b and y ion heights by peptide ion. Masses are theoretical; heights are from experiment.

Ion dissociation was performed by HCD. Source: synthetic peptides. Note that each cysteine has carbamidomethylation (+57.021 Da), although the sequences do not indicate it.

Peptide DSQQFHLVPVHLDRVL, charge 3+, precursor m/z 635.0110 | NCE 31
132.102:2 "y1"
203.066:12 "b2"
231.170:1 "y2"
331.125:8 "b3"
372.159:3 "b6^2+"
376.724:100 "y6^2+"
387.271:16 "y3"
426.259:5 "y7^2+"
428.701:5 "b7^2+"
459.183:12 "b4"
474.785:60 "y8^2+"
478.235:5 "b8^2+"
502.298:31 "y4"
524.319:16 "y9^2+"
526.762:7 "b9^2+"
580.861:5 "y10^2+"
606.252:7 "b5"
615.382:85 "y5"
644.825:7 "b11^2+"
649.391:29 "y11^2+"
701.367:2 "b12^2+"
722.925:15 "y12^2+"
743.311:20 "b6"
752.441:66 "y6"
786.954:8 "y13^2+"
850.983:3 "y14^2+"
851.510:16 "y7"
856.395:29 "b7"
894.499:1 "y15^2+"
948.562:90 "y8"
955.463:48 "b8"
1047.631:19 "y9"
1052.516:2 "b9"
1151.584:19 "b10"
1160.715:10 "y10"
1297.774:2 "y11"

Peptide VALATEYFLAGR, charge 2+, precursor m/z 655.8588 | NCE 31
171.113:91 "b2"
175.119:6 "y1"
232.140:18 "y2"
284.197:75 "b3"
303.178:26 "y3"
355.234:16 "b4"
363.700:1 "y6^2+"
416.262:25 "y4"
428.222:1 "y7^2+"
456.282:3 "b5"
478.745:5 "y8^2+"
514.264:1 "y9^2+"
563.330:41 "y5"
570.806:2 "y10^2+"
585.324:3 "b6"
726.393:66 "y6"
748.388:1 "b7"
855.436:47 "y7"
895.456:1 "b8"
956.484:100 "y8"
1027.521:80 "y9"
1140.605:31 "y10"
1211.642:10 "y11"

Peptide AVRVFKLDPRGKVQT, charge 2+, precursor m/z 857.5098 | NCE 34
171.113:1 "b2"
327.214:6 "b3"
532.309:1 "y5"
684.417:10 "b12^2+"
701.446:3 "b6"
785.463:100 "y7"
814.530:2 "b7"
929.557:88 "b8"
1141.669:1 "y10"
1387.806:1 "y12"